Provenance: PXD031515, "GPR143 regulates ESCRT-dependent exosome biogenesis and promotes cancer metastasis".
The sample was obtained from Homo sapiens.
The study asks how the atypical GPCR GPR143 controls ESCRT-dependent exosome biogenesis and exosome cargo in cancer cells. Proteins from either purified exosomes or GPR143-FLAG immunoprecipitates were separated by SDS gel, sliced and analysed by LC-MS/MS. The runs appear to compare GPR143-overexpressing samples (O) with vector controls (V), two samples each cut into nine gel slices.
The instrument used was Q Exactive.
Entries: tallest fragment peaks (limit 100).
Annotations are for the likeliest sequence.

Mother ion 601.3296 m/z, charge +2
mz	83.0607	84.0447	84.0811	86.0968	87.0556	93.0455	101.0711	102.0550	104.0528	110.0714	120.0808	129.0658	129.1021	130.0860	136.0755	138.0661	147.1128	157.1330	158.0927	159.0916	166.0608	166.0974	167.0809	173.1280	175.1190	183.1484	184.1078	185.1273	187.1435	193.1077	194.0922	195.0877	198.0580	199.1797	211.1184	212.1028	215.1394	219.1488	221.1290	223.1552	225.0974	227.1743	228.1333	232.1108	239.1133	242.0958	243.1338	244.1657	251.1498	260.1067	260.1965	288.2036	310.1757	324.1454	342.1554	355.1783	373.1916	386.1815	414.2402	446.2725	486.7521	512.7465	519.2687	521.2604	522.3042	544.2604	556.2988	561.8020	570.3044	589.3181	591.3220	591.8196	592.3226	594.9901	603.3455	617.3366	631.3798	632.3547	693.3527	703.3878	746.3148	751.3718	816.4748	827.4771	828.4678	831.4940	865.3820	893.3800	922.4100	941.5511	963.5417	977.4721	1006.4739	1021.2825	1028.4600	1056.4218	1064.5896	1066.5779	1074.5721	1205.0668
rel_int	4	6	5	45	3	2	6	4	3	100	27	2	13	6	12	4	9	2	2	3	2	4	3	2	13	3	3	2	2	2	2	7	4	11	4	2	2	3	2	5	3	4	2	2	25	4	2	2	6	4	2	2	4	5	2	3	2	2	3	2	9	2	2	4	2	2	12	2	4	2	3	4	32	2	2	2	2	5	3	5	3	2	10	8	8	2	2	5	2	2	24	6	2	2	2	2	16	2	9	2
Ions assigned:
175.1190  y1 +R
288.2036  y2 +L
519.2687  y4 +C(cam)A
632.3547  y5 +L
703.3878  y6 +A
816.4748  y7 +L
963.5417  y8 +F
1064.5896  y9 +T
239.1133  b2 +HT
386.1815  b3 +F
570.3044  b5 +LA
158.0927  y1-NH3
211.1184  a2
592.3226  prec-H2O^2
157.1330  LA-CO internal
185.1273  LA internal
86.0968  imm(L/I)
110.0714  imm(H)
120.0808  imm(F)
Sequence: HTFLALC(cam)ALR - 99%
Modified residues: carbamidomethylation on C7
Explained intensity: 52%
Protein: Serine/threonine-protein phosphatase 4 regulatory subunit 3B (PPP4R3B, Q5MIZ7)
Protein's organism: Homo sapiens
Order not fixed by the main ion series: C7-A8